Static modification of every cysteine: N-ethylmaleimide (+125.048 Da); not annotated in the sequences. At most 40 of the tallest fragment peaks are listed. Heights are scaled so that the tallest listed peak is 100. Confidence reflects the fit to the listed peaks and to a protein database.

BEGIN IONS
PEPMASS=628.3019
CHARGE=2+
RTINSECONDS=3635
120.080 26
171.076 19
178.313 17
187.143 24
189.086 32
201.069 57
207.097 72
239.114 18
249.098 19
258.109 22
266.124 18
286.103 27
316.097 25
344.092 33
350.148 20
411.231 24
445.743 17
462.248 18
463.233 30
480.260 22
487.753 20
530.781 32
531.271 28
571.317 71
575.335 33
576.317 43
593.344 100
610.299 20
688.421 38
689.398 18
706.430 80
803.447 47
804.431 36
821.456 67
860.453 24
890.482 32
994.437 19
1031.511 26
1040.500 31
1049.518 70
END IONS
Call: QHTILIDCTS (firm, 99%)
PTMs: only the fixed ones | Intensity explained: 65% | Cleavages seen: 6 of 9 | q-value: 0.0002 | Cleavage: one end was not made by the enzyme | Residues whose order the peaks leave open: Q1-H2, T3-I4, T9-S10
Ion assignments:
m/z 593.344: b5
m/z 706.430: b6
m/z 207.097: y2
m/z 1049.518: b8
m/z 821.456: b7
m/z 803.447: b7-H2O
m/z 576.317: b5-NH3
m/z 688.421: b6-H2O
m/z 804.431: b7-NH3
m/z 575.335: b5-H2O
m/z 344.092: internal DC
m/z 189.086: y2-H2O
m/z 463.233: b4-NH3
m/z 1031.511: b8-H2O
m/z 316.097: internal DC-CO
m/z 411.231: b7^2
m/z 480.260: b4
m/z 350.148: b3-NH3
m/z 249.098: b2-NH3
m/z 266.124: b2
m/z 689.398: b6-NH3
m/z 239.114: internal HT
m/z 462.248: b4-H2O

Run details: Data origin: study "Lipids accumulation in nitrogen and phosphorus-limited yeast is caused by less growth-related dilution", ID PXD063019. Species listed for the study: Yarrowia lipolytica and Rhodotorula toruloides. Sample conditions: strain: IFO0880; material: cells; method: label-free data-dependent acquisition, Orbitrap Fusion Lumos. Digestion: trypsin. Fragmented by HCD.